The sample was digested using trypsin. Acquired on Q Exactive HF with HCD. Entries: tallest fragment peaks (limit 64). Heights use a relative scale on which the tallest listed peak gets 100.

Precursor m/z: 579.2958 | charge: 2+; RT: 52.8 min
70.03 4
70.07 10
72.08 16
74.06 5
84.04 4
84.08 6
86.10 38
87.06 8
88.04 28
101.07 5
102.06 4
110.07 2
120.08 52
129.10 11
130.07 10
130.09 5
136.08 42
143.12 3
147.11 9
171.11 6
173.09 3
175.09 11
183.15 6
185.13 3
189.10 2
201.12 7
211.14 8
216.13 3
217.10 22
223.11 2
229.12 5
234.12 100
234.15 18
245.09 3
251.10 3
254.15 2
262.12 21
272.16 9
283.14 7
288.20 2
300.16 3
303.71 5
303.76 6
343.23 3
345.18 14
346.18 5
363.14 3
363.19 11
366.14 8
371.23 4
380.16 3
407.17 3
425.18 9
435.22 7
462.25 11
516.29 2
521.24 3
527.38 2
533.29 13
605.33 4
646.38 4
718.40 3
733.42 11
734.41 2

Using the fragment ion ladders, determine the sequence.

The precursor has m/z 579.2958 and charge 2+, which gives a neutral mass of 1156.577 Da.

y ladder, read from the C-terminal end, beginning with water plus a proton (19.018):
y1 147.11: +128.09 = K
y2 234.15: +87.04 = S
y3 363.19: +129.04 = E
y4 462.25: +99.06 = V
y5 533.29: +71.04 = A
y6 646.38: +113.09 = L/I
y7 733.42: +87.04 = S
Step from the final y ion to the whole peptide (MH+): 424.16 = residues not identified by this step

b series from the N-terminal end, starting value H+ (1.007):
b2 262.12: +261.11 = maybe F + N; order not shown
b3 425.18: +163.06 = Y

Result: <gap 261.11>YSLAVESK, incomplete where a mass is shown. Each L may be isoleucine.

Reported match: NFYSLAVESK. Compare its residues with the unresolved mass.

261.11 = NF (calculated 261.111)
The peptide's calculated mass is 1156.576 Da.

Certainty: 99%
Assignments: y1+ = 147.11, y2+ = 234.15, y3+ = 363.19, y4+ = 462.25, y5+ = 533.29, y6+ = 646.38, y7+ = 733.42, b2+ = 262.12, b3+ = 425.18, y1-H2O+ = 129.10, y1-NH3+ = 130.09, y2-H2O+ = 216.13, y3-H2O+ = 345.18, b2-NH3+ = 245.09, b3-H2O+ = 407.17, a1+ = 87.06, a2+ = 234.12, internal AV-CO = 143.12, internal AV = 171.11, internal LA = 185.13, internal SL = 201.12, internal YS-CO = 223.11, internal VE = 229.12, internal YS = 251.10, internal SLA-H2O = 254.15, internal SLA = 272.16, internal AVE = 300.16, internal SLAV = 371.23, internal YSLA = 435.22, V immonium = 72.08, E-H2O immonium = 84.04, K-NH3 immonium = 84.08, L/I immonium = 86.10, E immonium = 102.06, F immonium = 120.08, Y immonium = 136.08